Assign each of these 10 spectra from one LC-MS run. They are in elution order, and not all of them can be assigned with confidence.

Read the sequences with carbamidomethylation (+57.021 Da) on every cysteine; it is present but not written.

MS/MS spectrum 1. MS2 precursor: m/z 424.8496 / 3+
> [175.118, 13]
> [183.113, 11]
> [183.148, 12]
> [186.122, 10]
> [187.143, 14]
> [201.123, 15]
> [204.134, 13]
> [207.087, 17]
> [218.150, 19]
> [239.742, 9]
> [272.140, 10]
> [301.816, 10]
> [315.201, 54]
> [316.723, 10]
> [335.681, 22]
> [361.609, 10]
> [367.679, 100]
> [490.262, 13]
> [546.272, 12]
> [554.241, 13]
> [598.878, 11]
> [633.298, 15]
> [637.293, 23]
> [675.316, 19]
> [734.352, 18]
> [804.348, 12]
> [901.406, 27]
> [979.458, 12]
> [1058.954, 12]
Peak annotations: y2 = 218.150, y3 = 315.201, y5 = 546.272, y6 = 675.316, y7 = 804.348, y8 = 901.406, y2-NH3 = 201.123, y10-H2O^2+ = 554.241
Candidate peptides:
1) M(+15.99)SHPEEACPAK	98%
Chemical formula: C51H81N15O19S2; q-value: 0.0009; Protein's organism: Aquifex aeolicus; Order not shown by the fragments: M1-H3, A7-C8, A10-K11

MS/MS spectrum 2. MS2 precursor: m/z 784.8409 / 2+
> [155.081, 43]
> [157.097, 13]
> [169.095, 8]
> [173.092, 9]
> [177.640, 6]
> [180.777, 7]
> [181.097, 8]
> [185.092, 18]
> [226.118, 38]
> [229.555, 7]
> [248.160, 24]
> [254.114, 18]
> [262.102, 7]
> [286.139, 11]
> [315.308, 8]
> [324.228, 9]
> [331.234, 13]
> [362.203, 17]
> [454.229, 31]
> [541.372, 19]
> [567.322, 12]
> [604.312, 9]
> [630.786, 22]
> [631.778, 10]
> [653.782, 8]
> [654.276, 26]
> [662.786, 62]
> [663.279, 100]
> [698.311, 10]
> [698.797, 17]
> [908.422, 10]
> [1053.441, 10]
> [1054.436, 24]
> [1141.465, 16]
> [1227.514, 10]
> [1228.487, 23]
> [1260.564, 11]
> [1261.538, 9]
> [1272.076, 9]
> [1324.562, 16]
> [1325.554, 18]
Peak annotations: y2 = 248.160, y3 = 362.203, y5 = 604.312, y9 = 1054.436, y10 = 1141.465, y11 = 1228.487, y12 = 1325.554, y12^2+ = 663.279, y13^2+ = 698.797, b2 = 173.092, y12-H2O^2+ = 654.276, b2-H2O = 155.081, b3-H2O = 226.118, int. PS-CO = 157.097, int. PS = 185.092
Candidate peptides:
1) ATAPSSGN(+0.98)MM(+15.99)NQNTK	45%
2) ATAPSSGN(+0.98)M(+15.99)MNQNTK	45%
These differ only in where the modification sits.
Protein's organism: Aquifex aeolicus

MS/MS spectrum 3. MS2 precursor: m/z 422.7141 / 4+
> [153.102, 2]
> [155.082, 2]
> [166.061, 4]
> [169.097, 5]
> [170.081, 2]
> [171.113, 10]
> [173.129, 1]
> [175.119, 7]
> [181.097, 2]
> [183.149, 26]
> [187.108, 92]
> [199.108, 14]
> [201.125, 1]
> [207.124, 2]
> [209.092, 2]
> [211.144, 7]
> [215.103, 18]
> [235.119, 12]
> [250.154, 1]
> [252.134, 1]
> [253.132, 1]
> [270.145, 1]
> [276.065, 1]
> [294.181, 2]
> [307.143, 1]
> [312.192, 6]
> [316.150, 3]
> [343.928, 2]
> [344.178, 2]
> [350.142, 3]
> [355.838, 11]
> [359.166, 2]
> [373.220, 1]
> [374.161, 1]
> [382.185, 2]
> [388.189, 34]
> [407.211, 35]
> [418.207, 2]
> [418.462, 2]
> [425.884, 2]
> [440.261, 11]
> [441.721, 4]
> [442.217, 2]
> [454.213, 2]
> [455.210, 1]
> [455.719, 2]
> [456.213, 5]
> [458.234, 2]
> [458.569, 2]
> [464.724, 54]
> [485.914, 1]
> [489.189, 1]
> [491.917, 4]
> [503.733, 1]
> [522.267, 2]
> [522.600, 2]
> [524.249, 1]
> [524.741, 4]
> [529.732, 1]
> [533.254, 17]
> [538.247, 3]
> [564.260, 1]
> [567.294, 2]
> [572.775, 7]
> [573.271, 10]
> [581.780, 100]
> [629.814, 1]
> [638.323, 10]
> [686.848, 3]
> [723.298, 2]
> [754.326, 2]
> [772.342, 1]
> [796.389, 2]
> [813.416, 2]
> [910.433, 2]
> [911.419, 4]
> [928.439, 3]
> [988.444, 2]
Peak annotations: y1 = 175.119, y4 = 440.261, y7 = 813.416, y7^2+ = 407.211, y8 = 928.439, y8^2+ = 464.724, y9^2+ = 533.254, y9^3+ = 355.838, y10^2+ = 581.780, y10^3+ = 388.189, y11^2+ = 638.323, y11^3+ = 425.884, y12^2+ = 686.848, y12^3+ = 458.234, y12^4+ = 343.928, y13^3+ = 491.917, b2 = 215.103, b3 = 316.150, y7-NH3 = 796.389, y8-NH3 = 911.419, y8-NH3^2+ = 456.213, y9-NH3^2+ = 524.741, y10-NH3^2+ = 573.271, y11-NH3^2+ = 629.814, a2 = 187.108, precursor-H2O^4+ = 418.207, int. PA = 169.097, int. TP-CO = 171.113, int. VT-CO = 173.129, int. TP-H2O = 181.097, int. PI-CO = 183.149, int. TP = 199.108, int. VT = 201.125, int. PH-CO = 207.124, int. PI = 211.144, int. PH = 235.119, int. TPI-H2O = 294.181, int. TPI = 312.192, int. GCR = 374.161, int. N(+0.98)GCR = 489.189, int. PHN(+0.98)GCR = 723.298, y12^4+ 13C = 344.178, precursor-H2O^4+ 13C = 418.462, y12^3+ 13C = 458.569
Candidate peptides:
1) DVTPIPHN(+0.98)GCRPPAR	99%
Chemical formula: C71H114N24O22S; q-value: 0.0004; Protein's organism: Aquifex aeolicus; Order not shown by the fragments: D1-V2, G9-R11, P12-A14

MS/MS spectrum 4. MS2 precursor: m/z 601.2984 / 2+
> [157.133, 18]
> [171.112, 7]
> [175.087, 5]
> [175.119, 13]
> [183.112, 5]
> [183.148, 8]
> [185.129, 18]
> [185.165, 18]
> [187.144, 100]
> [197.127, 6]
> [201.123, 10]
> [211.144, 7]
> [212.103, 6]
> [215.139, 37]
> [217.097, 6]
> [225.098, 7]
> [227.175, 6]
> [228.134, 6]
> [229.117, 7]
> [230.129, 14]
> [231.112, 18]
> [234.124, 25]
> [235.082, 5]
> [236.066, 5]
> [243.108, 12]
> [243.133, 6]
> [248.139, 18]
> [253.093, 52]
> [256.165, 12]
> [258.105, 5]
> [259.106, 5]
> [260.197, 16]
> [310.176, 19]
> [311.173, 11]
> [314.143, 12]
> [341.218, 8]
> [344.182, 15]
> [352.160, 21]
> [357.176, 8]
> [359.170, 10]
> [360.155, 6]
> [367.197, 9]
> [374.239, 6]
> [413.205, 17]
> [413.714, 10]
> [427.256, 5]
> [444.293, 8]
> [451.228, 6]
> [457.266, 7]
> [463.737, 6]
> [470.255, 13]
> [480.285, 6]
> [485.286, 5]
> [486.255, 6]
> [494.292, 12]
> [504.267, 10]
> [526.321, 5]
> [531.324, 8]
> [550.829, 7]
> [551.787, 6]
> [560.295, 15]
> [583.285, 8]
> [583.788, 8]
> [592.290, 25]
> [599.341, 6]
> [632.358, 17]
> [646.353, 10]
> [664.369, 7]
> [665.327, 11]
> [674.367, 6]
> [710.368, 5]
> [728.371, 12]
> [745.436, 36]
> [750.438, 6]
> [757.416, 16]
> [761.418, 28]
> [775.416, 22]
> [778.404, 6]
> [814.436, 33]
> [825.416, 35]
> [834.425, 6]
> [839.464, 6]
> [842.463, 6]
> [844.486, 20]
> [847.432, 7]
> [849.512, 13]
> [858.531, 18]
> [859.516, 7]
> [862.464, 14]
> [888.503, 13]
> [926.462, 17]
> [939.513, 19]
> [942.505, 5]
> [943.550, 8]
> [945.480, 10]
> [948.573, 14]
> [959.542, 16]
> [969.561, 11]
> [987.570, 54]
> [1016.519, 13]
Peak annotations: y2 = 310.176, y3 = 367.197, y4 = 480.285, y6 = 728.371, y7 = 825.416, y7^2+ = 413.205, y8 = 926.462, y8^2+ = 463.737, y6-CH4SO = 664.369, y7-CH4SO = 761.418, y8-CH4SO = 862.464, b2-NH3 = 259.106, b3-H2O = 359.170, b3-NH3 = 360.155, a2 = 248.139, precursor-H2O^2+ = 592.290
Candidate peptides:
1) QFTPTM(+15.99)LGYK	70%
2) other	30%

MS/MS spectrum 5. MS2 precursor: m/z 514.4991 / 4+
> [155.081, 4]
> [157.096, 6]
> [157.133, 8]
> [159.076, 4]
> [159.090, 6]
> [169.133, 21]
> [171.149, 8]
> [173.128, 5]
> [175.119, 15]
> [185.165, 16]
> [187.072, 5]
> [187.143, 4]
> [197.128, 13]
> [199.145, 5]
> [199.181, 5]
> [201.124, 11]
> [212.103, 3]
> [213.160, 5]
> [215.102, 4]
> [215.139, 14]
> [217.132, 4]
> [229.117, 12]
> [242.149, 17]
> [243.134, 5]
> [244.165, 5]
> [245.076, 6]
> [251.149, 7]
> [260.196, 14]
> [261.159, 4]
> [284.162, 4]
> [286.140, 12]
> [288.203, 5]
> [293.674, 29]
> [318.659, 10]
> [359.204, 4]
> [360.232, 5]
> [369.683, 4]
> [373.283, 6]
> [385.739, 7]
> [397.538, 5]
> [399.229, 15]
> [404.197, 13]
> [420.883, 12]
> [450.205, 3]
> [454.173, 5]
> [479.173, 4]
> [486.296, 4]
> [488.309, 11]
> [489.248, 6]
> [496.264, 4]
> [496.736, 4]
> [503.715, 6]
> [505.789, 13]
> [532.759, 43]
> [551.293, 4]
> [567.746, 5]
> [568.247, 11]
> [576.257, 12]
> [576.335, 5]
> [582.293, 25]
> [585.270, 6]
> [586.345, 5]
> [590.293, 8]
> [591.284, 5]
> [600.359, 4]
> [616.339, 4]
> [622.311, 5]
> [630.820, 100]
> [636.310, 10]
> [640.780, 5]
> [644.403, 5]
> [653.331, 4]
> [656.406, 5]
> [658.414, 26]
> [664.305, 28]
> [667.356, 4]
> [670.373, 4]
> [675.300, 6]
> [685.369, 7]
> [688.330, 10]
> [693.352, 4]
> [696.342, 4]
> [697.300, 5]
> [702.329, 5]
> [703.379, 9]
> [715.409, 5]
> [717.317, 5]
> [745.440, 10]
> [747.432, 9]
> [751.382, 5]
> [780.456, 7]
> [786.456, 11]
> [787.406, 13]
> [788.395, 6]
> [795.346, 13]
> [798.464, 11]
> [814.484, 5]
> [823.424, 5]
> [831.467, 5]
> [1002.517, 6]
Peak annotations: y1 = 175.119, y3 = 359.204, y5 = 586.345, y5^2+ = 293.674, y8^2+ = 489.248, y9^2+ = 532.759, y10^2+ = 582.293, y11^2+ = 630.820, y11^3+ = 420.883, y12^2+ = 696.342, b5 = 454.173, b7 = 664.305, b8 = 795.346, y11-NH3^2+ = 622.311, a7 = 636.310, int. PVS = 284.162, int. PVSFED = 675.300
Candidate peptides:
1) GSHN(+0.98)GPLMPVSFEDARPSR	95%
Chemical formula: C87H135N27O29S; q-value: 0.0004; Protein's organism: Aquifex aeolicus; Order not shown by the fragments: G1-G5, P6-L7, F12-D14, A15-R16, P17-S18

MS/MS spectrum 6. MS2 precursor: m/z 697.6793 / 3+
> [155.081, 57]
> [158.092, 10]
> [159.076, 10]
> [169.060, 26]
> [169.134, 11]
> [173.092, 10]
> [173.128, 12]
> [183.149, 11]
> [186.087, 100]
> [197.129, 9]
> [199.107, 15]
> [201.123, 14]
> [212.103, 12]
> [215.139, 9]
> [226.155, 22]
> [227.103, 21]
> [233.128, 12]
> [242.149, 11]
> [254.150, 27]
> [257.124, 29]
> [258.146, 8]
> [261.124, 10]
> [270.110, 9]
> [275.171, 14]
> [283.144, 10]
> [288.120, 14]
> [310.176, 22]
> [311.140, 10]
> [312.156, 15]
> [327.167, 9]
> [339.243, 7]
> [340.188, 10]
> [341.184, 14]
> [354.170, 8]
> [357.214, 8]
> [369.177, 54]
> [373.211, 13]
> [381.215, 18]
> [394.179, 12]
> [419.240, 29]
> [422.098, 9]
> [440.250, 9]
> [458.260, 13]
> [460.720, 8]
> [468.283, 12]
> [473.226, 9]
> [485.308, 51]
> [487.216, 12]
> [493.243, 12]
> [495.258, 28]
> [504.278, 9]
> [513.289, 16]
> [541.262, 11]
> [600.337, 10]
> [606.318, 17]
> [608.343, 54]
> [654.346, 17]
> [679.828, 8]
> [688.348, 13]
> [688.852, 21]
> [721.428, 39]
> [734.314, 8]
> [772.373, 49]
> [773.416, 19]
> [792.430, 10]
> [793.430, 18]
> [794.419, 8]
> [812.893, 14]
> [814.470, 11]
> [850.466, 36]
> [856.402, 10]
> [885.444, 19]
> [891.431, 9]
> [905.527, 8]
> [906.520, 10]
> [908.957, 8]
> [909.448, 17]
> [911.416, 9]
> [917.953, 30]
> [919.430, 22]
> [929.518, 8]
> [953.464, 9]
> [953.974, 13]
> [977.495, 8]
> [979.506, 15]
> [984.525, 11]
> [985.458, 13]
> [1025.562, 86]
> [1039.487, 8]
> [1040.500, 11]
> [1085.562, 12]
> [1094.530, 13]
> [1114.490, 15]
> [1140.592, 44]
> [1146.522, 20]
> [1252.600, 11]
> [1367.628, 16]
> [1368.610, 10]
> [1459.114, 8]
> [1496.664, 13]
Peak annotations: y2 = 310.176, y3 = 381.215, y4 = 495.258, y5 = 608.343, y6 = 721.428, y7 = 850.466, y8 = 979.506, y9 = 1094.530, y11 = 1252.600, y12 = 1367.628, y13 = 1496.664, y14^2+ = 812.893, y16^2+ = 917.953, y17^2+ = 953.464, b2 = 186.087, b3 = 257.124, b17^2+ = 891.431, y16-H2O^2+ = 908.957, y16-NH3^2+ = 909.448, b2-NH3 = 169.060, a2 = 158.092, int. PLKE = 468.283, int. PLKEN(+0.98)A = 654.346, y17^2+ 13C = 953.974
Candidate peptides:
1) ANAPLKEN(+0.98)ASDEEIINAYK	98%
Chemical formula: C90H143N23O34; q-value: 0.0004; Protein's organism: Aquifex aeolicus; Order not shown by the fragments: A1-N2, P4-L5, A9-S10, Y18-K19

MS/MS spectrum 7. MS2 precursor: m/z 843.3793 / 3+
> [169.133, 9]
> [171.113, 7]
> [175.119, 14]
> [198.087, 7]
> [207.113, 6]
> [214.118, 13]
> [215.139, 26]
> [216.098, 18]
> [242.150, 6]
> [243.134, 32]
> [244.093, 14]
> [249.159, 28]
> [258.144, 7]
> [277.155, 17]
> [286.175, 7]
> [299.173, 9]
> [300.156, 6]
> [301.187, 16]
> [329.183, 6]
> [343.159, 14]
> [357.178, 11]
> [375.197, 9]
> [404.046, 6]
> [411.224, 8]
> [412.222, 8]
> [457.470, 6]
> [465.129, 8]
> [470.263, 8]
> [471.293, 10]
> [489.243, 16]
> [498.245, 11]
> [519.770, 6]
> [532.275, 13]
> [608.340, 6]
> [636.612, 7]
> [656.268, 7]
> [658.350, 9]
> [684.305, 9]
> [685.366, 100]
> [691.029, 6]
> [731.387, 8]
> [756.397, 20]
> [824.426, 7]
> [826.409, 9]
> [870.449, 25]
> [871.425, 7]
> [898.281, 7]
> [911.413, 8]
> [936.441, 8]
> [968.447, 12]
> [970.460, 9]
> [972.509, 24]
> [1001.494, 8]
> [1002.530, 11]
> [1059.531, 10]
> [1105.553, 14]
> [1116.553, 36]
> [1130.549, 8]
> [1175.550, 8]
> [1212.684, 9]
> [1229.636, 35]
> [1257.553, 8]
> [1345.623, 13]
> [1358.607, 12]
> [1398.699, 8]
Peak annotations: y1 = 175.119, y3 = 375.197, y4 = 489.243, y6 = 685.366, y7 = 756.397, y8 = 870.449, y9 = 1001.494, b2 = 277.155, a2 = 249.159, int. VGG = 214.118, int. SM(+15.99)DD = 465.129
Candidate peptides:
1) YIVGGVNCSISM(+15.99)DDMNAPVNAER	80%
2) YIVGGVNCSISMDDM(+15.99)NAPVNAER	10%
These differ only in where the modification sits.
Protein's organism: Aquifex aeolicus

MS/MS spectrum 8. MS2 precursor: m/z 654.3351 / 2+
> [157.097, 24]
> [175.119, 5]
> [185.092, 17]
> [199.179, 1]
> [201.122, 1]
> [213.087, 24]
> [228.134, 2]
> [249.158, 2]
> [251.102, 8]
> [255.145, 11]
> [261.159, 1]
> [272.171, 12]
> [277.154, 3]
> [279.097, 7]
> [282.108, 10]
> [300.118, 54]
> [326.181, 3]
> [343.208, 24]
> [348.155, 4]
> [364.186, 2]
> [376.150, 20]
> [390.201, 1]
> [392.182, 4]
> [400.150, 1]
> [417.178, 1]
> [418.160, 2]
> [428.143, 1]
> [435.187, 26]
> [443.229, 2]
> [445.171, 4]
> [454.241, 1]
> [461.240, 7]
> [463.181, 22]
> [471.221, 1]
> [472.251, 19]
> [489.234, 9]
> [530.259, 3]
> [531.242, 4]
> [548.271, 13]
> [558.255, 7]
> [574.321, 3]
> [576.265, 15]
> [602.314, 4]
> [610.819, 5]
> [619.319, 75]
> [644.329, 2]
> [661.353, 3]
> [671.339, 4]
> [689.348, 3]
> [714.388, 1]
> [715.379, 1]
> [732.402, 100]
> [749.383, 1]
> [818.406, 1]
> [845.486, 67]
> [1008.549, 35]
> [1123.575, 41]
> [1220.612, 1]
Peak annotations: y1 = 175.119, y2 = 272.171, y3 = 343.208, y4 = 472.251, y5 = 619.319, y6 = 732.402, y7 = 845.486, y8 = 1008.549, y9 = 1123.575, y10^2+ = 610.819, b2 = 185.092, b3 = 300.118, b4 = 463.181, b5 = 576.265, b6 = 689.348, y2-NH3 = 255.145, y3-NH3 = 326.181, y4-H2O = 454.241, y6-H2O = 714.388, y6-NH3 = 715.379, b3-H2O = 282.108, b4-H2O = 445.171, b5-H2O = 558.255, b6-H2O = 671.339, b7-H2O = 818.406, a2 = 157.097, a4 = 435.187, a5 = 548.271, a6 = 661.353, int. PD = 213.087, int. YL-CO = 249.158, int. DY-CO = 251.102, int. LF = 261.159, int. YL = 277.154, int. DY = 279.097, int. FEA = 348.155, int. PDY = 376.150, int. LFE = 390.201, int. DYL = 392.182, int. LFEA = 461.240, int. PDYL = 489.234, int. PDYLL = 602.314, int. PDYLLF = 749.383
Candidate peptides:
1) SPDYLLFEAPR	99%
Chemical formula: C61H90N14O18; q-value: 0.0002; Protein's organism: Aquifex aeolicus; Order not shown by the fragments: none

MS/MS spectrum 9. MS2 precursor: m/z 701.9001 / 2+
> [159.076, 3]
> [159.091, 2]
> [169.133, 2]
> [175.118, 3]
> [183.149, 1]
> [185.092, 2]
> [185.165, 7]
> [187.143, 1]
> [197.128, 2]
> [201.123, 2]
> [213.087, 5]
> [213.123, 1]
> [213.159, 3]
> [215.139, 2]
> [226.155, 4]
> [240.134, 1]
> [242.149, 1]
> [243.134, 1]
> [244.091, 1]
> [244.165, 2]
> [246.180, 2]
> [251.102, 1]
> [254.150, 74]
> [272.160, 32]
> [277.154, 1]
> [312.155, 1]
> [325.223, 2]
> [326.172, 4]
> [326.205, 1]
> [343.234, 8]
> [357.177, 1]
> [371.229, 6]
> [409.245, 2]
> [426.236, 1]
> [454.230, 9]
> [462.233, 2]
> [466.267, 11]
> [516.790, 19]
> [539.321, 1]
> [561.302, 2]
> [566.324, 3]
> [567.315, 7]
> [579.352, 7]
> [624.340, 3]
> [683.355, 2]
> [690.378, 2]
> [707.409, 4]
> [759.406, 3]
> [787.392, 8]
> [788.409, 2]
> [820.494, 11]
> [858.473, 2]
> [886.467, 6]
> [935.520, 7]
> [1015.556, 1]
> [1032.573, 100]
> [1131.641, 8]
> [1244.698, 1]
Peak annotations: y2 = 246.180, y3 = 409.245, y4 = 466.267, y5 = 579.352, y6 = 707.409, y7 = 820.494, y8 = 935.520, y9 = 1032.573, y9^2+ = 516.790, y10 = 1131.641, y10^2+ = 566.324, b2 = 159.076, b3 = 272.160, b4 = 371.229, y6-NH3 = 690.378, y9-NH3 = 1015.556, b3-H2O = 254.150, a3 = 244.165, a4 = 343.234, int. VP-CO = 169.133, int. PD-CO = 185.092, int. IV-CO = 185.165, int. TI-CO = 187.143, int. VP = 197.128, int. PD = 213.087, int. IV = 213.159, int. TI = 215.139, int. IQ = 242.149, int. VPD = 312.155, int. PDI = 326.172, int. DIQ = 357.177, int. PDIQ = 454.230, int. QIGY = 462.233, int. PDIQI = 567.315, int. PDIQIG = 624.340
Candidate peptides:
1) GTIVPDIQIGYVK	99%
Chemical formula: C65H107N15O19; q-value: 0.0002; Protein's organism: Aquifex aeolicus; Order not shown by the fragments: G1-T2, V12-K13

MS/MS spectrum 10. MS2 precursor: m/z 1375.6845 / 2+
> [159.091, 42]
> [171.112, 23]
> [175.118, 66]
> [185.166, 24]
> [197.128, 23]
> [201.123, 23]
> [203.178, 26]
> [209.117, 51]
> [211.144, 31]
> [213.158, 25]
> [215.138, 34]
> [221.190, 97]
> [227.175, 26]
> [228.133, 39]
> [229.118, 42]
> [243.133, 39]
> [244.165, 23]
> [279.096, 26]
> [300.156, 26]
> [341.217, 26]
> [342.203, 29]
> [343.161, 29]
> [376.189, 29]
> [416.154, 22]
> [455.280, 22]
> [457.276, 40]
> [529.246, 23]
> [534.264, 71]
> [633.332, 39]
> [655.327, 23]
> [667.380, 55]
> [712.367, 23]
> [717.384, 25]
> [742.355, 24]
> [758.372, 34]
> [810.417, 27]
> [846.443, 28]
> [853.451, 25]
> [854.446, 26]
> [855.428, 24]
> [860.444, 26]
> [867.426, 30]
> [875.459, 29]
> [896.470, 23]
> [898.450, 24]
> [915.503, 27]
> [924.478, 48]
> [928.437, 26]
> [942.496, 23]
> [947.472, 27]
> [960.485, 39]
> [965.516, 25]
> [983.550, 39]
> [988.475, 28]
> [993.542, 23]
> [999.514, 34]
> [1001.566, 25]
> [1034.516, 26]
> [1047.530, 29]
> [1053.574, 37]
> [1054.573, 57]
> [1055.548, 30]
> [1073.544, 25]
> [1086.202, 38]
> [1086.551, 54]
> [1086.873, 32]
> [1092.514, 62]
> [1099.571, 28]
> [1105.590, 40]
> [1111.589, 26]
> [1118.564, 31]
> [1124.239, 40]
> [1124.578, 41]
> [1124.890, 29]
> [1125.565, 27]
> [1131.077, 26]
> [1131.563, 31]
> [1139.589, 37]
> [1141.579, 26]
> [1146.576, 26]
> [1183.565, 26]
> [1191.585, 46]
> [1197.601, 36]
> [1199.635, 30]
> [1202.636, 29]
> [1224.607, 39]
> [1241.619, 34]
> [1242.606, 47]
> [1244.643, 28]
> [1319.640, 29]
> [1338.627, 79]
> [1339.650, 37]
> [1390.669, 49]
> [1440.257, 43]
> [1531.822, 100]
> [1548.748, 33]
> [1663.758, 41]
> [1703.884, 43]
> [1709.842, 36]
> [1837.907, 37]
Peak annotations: y1 = 175.118, y4 = 376.189, y6 = 534.264, y7 = 633.332, y9 = 846.443, y11 = 1092.514, y12 = 1191.585, y13 = 1319.640, y14 = 1390.669, y16 = 1548.748, y17 = 1663.758, b2 = 227.175, b4 = 455.280
Candidate peptides:
1) ILLDLNFEEDSAAQVDMNVVGTGSGR	90%
Chemical formula: C116H188N32O43S; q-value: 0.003; Protein's organism: Aquifex aeolicus; Order not shown by the fragments: L3-D4, L5-E9, S11-A12, D16-M17, N18-V19, G21-T22, G23-G25

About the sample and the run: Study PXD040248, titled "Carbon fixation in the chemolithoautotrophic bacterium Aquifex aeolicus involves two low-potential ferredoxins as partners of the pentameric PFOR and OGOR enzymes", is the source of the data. Species of origin: Aquifex aeolicus. Sample conditions: strain: VF5; material: cells; medium: SME mineral medium with thiosulfate under H2/CO2; time: late exponential phase; extract: total protein extract (5% SDS), S-Trap digestion. The peptides result from digestion with trypsin. The instrument in this experiment was Q Exactive; ions were fragmented by HCD.